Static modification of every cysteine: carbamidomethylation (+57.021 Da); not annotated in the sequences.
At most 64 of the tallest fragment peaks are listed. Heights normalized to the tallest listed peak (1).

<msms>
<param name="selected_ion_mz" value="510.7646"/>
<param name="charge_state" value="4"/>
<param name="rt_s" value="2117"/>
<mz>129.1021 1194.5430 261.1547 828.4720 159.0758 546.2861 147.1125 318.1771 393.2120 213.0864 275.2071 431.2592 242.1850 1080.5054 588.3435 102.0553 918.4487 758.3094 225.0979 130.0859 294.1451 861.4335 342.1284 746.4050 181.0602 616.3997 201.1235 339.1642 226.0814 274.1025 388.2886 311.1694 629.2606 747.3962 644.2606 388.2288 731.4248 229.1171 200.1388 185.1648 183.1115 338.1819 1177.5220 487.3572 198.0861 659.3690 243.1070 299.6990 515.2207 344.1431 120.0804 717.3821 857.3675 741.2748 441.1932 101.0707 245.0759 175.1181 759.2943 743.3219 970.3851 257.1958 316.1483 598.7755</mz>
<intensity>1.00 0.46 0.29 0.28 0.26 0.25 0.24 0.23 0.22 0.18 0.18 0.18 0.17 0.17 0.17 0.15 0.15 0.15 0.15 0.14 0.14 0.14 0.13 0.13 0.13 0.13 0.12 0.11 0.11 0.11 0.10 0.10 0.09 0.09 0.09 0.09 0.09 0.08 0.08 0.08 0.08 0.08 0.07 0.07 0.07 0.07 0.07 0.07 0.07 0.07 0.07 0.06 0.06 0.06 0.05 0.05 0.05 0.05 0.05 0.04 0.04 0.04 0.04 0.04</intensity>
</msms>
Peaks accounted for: y1 147.11 | y2 275.21 | y3 388.29 | y4 487.36 | y5 616.40 | y6 731.42 | y7 828.47 | b2 243.11 | y1-H2O 129.10 | y1-NH3 130.09 | y2-H2O 257.20 | y5-H2O++ 299.70 | b2-H2O 225.10 | b2-NH3 226.08 | b3-H2O 338.18 | b3-NH3 339.16 | b9-H2O 1080.51 | b10-H2O 1194.54 | a1 101.07 | int PDE 342.13 | int DEV 344.14 | int PDEV 441.19 | int NRED 515.22 | imm(E) 102.06
Assignment: QNLVENREDNPDEVLKK, probability 99%
Elemental formula: C85H142N26O32; Theoretical neutral mass: 2039.0283 Da; Error: +0.5 ppm; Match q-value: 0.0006; Neutral mass: 2039.029 Da; Residues the ladder does not order: Q1-N2, L3-N10
Probably mixed in: TGDSLDLGGGK (2+, m/z 510.25): b2 159.08 | y3 261.15 | b3 274.10 | y4 318.18 | y5 431.26 | y6 546.29 | y7 659.37 | y10 918.45

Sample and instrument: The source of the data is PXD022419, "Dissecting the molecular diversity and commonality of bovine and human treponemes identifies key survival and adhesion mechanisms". Protease used: trypsin. Spectra from Q Exactive.